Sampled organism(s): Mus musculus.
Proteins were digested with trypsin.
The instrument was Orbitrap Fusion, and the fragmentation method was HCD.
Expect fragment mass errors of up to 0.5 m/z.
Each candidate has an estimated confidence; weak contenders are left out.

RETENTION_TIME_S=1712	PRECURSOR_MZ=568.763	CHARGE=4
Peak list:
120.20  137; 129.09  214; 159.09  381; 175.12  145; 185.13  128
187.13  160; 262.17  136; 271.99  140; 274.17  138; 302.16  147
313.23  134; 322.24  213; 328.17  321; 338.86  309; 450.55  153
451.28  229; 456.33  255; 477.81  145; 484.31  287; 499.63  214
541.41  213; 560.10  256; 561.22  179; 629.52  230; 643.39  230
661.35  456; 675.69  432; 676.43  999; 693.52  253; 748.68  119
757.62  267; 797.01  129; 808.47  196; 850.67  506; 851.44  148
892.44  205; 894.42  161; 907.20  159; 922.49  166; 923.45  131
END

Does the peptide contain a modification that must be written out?
No.

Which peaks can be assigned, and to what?
y1 = 175.12; y5 = 676.43; y5++ = 338.86; y7 = 892.44; y11++ = 675.69; b6 = 661.35; b7 = 808.47; b8 = 922.49; b6-H2O = 643.39; a1 = 129.09; imm. F = 120.20

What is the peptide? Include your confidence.
* RSQSTTFNPDDMSEPEFKR - near certain, 99%